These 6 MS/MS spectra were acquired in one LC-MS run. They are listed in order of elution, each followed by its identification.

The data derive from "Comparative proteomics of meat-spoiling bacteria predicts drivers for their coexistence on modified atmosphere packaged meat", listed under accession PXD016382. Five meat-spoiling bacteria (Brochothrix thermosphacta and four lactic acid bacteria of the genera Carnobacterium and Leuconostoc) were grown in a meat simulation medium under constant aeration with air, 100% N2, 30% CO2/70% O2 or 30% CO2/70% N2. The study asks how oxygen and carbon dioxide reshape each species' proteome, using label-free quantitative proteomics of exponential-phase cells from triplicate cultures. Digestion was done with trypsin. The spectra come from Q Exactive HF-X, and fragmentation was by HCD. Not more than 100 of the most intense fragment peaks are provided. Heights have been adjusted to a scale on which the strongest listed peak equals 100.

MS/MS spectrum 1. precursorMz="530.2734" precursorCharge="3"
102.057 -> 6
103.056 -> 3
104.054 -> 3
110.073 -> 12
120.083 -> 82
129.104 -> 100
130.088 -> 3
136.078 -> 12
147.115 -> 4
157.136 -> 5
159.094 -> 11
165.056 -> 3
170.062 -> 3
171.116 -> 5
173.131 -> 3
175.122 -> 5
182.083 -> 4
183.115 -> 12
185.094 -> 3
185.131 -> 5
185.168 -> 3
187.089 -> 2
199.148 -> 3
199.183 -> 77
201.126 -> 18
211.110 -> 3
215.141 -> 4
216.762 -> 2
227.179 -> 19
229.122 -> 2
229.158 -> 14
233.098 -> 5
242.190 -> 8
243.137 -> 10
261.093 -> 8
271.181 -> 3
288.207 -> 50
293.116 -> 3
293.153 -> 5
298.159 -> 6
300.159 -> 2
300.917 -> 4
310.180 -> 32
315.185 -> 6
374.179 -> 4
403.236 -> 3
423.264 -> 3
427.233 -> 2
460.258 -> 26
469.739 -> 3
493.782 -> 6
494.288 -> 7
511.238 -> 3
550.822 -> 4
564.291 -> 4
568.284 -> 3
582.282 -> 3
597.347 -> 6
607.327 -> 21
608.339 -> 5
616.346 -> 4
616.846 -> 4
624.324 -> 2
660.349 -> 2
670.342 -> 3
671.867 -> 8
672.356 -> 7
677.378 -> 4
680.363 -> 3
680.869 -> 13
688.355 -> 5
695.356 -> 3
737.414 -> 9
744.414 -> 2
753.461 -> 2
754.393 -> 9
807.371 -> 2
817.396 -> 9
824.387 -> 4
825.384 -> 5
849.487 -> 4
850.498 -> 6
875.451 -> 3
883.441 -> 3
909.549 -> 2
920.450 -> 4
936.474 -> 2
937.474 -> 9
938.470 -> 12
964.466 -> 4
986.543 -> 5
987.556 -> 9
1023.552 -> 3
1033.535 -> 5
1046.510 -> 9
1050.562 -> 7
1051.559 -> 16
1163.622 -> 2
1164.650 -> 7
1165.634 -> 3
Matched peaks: [(175.122, "y1"), (288.207, "y2"), (403.236, "y3"), (460.258, "y4"), (607.327, "y5"), (754.393, "y6"), (883.441, "y7"), (1046.510, "y8"), (229.122, "b2"), (271.181, "y2-NH3"), (211.110, "b2-H2O"), (688.355, "b5-H2O"), (817.396, "b6-H2O"), (964.466, "b7-H2O"), (102.057, "a1"), (201.126, "a2"), (568.284, "internal KYEF"), (120.083, "immonium F"), (136.078, "immonium Y"), (159.094, "immonium W")]
Proposed peptides:
1) EVWKYEFFGDLR [0.99]
Formula: C77H105N17O20
Precursor neutral mass: 1587.798 Da
Stretches of unproven order: E1-V2, W3-K4

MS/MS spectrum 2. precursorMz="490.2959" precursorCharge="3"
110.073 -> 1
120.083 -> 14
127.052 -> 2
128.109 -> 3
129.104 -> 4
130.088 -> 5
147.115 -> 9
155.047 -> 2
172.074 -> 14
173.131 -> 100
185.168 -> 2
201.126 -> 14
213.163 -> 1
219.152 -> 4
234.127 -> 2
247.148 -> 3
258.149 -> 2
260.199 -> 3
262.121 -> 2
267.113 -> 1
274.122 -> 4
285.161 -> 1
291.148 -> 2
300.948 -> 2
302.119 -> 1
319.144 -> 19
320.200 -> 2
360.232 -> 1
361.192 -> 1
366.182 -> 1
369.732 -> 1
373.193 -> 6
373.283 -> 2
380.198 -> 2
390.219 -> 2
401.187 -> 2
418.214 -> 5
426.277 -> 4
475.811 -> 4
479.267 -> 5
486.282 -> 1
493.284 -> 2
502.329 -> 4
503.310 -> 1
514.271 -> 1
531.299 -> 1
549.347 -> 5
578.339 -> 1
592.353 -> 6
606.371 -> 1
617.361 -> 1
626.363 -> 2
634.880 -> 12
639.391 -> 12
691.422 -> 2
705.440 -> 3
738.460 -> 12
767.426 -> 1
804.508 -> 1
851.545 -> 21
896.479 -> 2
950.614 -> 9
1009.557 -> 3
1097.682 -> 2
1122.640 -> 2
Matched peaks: [(147.115, "y1"), (260.199, "y2"), (373.283, "y3"), (502.329, "y4"), (639.391, "y5"), (320.200, "y5²⁺"), (738.460, "y6"), (369.732, "y6²⁺"), (851.545, "y7"), (426.277, "y7²⁺"), (950.614, "y8"), (475.811, "y8²⁺"), (1097.682, "y9"), (549.347, "y9²⁺"), (606.371, "y10²⁺"), (634.880, "y11²⁺"), (691.422, "y12²⁺"), (201.126, "b2"), (258.149, "b3"), (129.104, "y1-H2O"), (130.088, "y1-NH3"), (626.363, "y11-NH3²⁺"), (173.131, "a2"), (172.074, "internal GN"), (185.168, "internal VL-CO"), (213.163, "internal VL"), (219.152, "internal FV-CO"), (234.127, "internal NF-CO"), (247.148, "internal FV"), (262.121, "internal NF"), (267.113, "internal HE"), (285.161, "internal LGN"), (319.144, "internal GNF"), (360.232, "internal FVL"), (361.192, "internal NFV"), (366.182, "internal VHE"), (380.198, "internal HEL"), (418.214, "internal GNFV"), (479.267, "internal LVHE"), (493.284, "internal HELI"), (110.073, "immonium H"), (120.083, "immonium F")]
Proposed peptides:
1) SLGNFVLVHELIK [0.99]
Formula: C69H113N17O18
Precursor neutral mass: 1467.866 Da
Stretches of unproven order: none

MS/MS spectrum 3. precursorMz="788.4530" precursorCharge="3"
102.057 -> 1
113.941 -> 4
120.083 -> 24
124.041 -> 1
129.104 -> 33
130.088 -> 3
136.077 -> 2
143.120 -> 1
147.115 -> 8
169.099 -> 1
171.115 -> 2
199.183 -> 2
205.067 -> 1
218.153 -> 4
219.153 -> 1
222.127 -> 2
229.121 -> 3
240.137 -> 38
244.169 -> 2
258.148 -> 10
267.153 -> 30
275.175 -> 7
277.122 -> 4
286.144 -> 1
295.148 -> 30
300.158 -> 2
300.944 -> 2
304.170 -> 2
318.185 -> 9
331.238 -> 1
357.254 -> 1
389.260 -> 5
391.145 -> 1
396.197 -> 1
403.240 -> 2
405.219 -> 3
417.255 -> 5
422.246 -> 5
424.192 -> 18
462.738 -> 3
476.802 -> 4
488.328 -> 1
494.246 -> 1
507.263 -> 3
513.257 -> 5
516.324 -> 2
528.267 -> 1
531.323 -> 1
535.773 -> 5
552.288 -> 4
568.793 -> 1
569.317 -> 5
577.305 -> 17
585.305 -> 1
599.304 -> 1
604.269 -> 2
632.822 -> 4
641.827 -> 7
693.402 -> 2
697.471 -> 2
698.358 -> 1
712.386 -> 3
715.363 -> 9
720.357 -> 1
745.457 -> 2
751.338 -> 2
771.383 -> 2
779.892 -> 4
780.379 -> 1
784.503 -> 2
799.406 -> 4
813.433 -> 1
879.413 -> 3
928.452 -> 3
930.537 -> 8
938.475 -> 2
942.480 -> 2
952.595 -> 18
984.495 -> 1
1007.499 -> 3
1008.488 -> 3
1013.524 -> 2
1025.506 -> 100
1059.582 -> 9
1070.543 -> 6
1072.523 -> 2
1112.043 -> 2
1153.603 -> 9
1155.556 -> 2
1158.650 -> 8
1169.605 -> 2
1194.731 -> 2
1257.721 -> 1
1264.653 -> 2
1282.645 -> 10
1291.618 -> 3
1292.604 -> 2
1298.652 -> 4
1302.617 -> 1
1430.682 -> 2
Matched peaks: [(147.115, "y1"), (244.169, "y4²⁺"), (697.471, "y6"), (784.503, "y7"), (952.595, "y9"), (476.802, "y9²⁺"), (1194.731, "y11"), (528.267, "b4"), (599.304, "b5"), (300.158, "b5²⁺"), (712.386, "b6"), (813.433, "b7"), (942.480, "b8"), (1013.524, "b9"), (507.263, "b9²⁺"), (1070.543, "b10"), (535.773, "b10²⁺"), (1169.605, "b11"), (585.305, "b11²⁺"), (1298.652, "b12"), (129.104, "y1-H2O"), (130.088, "y1-NH3"), (462.738, "b8-H2O²⁺"), (102.057, "immonium E"), (136.077, "immonium Y")]
Proposed peptides:
1) HYVQALTEAGVEIPASPLNILK [0.90]
Formula: C108H175N27O32
Precursor neutral mass: 2362.337 Da
Stretches of unproven order: H1-Q4, P14-A15, P17-L18, N19-L21

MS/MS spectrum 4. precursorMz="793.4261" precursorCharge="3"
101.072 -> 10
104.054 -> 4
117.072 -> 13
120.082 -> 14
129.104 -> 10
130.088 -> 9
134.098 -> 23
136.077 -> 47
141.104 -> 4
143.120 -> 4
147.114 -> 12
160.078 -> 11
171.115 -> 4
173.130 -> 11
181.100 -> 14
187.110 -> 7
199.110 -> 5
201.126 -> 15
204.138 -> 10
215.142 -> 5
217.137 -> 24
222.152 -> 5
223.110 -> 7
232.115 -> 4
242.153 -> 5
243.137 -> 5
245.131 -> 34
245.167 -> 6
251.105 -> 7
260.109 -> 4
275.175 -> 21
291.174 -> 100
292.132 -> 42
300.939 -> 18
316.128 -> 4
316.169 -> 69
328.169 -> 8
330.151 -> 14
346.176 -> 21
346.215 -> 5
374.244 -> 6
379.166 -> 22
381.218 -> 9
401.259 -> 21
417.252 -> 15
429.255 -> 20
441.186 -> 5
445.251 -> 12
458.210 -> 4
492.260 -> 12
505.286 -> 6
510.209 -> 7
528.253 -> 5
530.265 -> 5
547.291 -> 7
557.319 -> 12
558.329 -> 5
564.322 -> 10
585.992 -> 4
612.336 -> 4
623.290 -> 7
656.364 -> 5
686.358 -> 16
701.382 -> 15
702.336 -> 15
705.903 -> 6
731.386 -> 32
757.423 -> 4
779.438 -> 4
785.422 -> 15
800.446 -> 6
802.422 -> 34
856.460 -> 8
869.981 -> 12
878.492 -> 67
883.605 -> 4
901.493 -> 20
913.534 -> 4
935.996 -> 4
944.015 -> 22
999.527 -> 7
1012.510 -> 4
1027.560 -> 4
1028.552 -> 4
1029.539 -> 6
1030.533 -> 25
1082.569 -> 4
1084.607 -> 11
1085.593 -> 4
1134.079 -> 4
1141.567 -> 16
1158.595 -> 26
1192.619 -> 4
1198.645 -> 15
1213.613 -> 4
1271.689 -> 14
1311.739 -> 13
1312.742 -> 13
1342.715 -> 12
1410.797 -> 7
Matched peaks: [(147.114, "y1"), (275.175, "y2"), (346.215, "y3"), (417.252, "y4"), (564.322, "y5"), (701.382, "y6"), (800.446, "y7"), (913.534, "y8"), (1027.560, "y9"), (1084.607, "y10"), (1198.645, "y11"), (1311.739, "y12"), (656.364, "y12²⁺"), (1410.797, "y13"), (705.903, "y13²⁺"), (779.438, "y14²⁺"), (878.492, "y16²⁺"), (944.015, "y17²⁺"), (201.126, "b2"), (492.260, "b4"), (623.290, "b5"), (129.104, "y1-H2O"), (130.088, "y1-NH3"), (547.291, "y5-NH3"), (869.981, "y16-NH3²⁺"), (999.527, "y18-NH3²⁺"), (346.176, "b3-H2O"), (702.336, "b6-H2O"), (173.130, "a2"), (330.151, "internal MPT"), (379.166, "internal SYQ"), (445.251, "internal PTFV"), (458.210, "internal QMPT"), (510.209, "internal SYQM"), (101.072, "immonium Q"), (104.054, "immonium M"), (120.082, "immonium F"), (136.077, "immonium Y"), (1312.742, "y12+i")]
Proposed peptides:
1) ISYQMPTFVLNGNLVHFAAQK [0.99]
Formula: C110H168N28O29S
Precursor neutral mass: 2377.256 Da
Stretches of unproven order: I1-S2, Y3-Q4, P6-T7

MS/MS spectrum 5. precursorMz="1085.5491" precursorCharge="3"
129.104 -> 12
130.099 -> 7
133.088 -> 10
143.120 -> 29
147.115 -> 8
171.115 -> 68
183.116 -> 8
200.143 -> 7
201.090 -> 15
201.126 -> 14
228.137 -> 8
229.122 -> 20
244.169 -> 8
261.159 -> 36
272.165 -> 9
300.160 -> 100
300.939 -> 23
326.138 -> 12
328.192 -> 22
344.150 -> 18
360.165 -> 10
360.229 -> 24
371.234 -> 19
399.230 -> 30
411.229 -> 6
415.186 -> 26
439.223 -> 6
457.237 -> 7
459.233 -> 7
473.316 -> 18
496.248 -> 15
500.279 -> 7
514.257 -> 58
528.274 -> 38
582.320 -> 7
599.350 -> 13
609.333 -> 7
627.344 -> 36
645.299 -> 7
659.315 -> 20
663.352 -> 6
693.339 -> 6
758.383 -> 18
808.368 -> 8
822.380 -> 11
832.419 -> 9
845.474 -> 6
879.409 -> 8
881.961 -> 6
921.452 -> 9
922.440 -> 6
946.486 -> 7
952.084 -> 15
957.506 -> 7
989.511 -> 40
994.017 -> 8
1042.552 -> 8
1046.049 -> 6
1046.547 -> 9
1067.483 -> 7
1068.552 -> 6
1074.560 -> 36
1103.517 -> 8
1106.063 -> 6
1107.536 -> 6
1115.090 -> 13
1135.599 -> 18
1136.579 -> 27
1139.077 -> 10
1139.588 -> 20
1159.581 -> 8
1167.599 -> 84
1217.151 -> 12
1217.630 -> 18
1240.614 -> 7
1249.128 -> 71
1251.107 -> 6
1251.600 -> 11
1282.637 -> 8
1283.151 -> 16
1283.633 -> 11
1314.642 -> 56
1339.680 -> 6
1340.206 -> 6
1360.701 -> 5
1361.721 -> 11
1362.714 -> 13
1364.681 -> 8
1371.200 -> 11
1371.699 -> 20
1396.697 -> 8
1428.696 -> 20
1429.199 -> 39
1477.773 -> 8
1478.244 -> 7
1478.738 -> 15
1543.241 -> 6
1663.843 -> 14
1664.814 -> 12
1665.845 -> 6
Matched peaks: [(147.115, "y1"), (261.159, "y2"), (360.229, "y3"), (473.316, "y4"), (845.474, "y7"), (1136.579, "y10"), (1251.600, "y11"), (1364.681, "y12"), (1477.773, "y13"), (1663.843, "y15"), (832.419, "y15²⁺"), (881.961, "y16²⁺"), (989.511, "y18²⁺"), (1046.049, "y19²⁺"), (1074.560, "y20²⁺"), (1139.077, "y21²⁺"), (1167.599, "y22²⁺"), (1249.128, "y23²⁺"), (1314.642, "y24²⁺"), (1371.200, "y25²⁺"), (1428.696, "y26²⁺"), (1478.244, "y27²⁺"), (171.115, "b2"), (300.160, "b3"), (399.230, "b4"), (514.257, "b5"), (627.344, "b6"), (758.383, "b7"), (921.452, "b8"), (129.104, "y1-H2O"), (957.506, "y18-CH4SO²⁺"), (1135.599, "y22-CH4SO²⁺"), (1240.614, "y23-NH3²⁺"), (1396.697, "y26-CH4SO²⁺"), (496.248, "b5-H2O"), (609.333, "b6-H2O"), (143.120, "a2"), (272.165, "a3"), (371.234, "a4"), (599.350, "a6"), (183.116, "internal IS-H2O"), (200.143, "internal QV-CO"), (201.090, "internal AE"), (201.126, "internal IS"), (228.137, "internal QV"), (229.122, "internal EV"), (326.138, "internal EVD-H2O"), (328.192, "internal VDI"), (344.150, "internal EVD"), (360.165, "internal DIM"), (415.186, "internal AEVD"), (457.237, "internal EVDI"), (459.233, "internal VDIM"), (1046.547, "y19²⁺+i"), (1139.588, "y21²⁺+i"), (1371.699, "y25²⁺+i"), (1429.199, "y26²⁺+i"), (1478.738, "y27²⁺+i")]
Proposed peptides:
1) VAEVDIMYGEGISQVGELLDM[Oxidation]GSEKDIVNK [0.99]
Formula: C139H228N34O51S2
Precursor neutral mass: 3253.625 Da
Stretches of unproven order: V1-A2, S13-Q14, G16-E17, M21-S23, E24-D26

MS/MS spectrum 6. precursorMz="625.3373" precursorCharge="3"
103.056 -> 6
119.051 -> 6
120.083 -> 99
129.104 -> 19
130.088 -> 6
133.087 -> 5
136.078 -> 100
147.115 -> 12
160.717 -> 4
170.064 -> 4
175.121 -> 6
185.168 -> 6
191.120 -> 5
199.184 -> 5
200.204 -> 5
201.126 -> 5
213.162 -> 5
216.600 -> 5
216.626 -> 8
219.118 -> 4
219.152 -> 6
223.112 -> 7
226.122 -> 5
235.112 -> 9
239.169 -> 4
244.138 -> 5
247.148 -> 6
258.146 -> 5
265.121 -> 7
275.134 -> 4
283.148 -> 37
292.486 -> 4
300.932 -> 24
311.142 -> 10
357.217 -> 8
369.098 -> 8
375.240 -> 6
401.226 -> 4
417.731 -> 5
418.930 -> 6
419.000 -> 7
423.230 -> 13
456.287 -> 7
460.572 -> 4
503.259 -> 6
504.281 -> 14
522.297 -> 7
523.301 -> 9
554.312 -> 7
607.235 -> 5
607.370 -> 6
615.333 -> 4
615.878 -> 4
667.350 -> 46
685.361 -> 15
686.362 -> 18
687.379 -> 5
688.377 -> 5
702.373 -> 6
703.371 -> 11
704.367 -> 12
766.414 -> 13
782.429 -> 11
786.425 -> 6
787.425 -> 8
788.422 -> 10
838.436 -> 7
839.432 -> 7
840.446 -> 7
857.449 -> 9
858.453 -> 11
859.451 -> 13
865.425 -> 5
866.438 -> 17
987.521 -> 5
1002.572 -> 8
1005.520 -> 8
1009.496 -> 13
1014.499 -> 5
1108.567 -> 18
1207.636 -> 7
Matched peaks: [(175.121, "y1"), (375.240, "y3"), (504.281, "y4"), (1009.496, "y8"), (782.429, "y13²⁺"), (311.142, "b2"), (667.350, "b5"), (766.414, "b6"), (1108.567, "b9"), (1207.636, "b10"), (244.138, "y2-H2O"), (283.148, "a2"), (201.126, "internal LS"), (357.217, "internal LDK"), (456.287, "internal LDKV"), (120.083, "immonium F"), (136.078, "immonium Y")]
Proposed peptides:
1) YFLDKVVNEVYELSR [0.99]
Formula: C87H132N20O26
Precursor neutral mass: 1872.990 Da
Stretches of unproven order: Y1-F2, L3-K5, N8-E9, L13-S14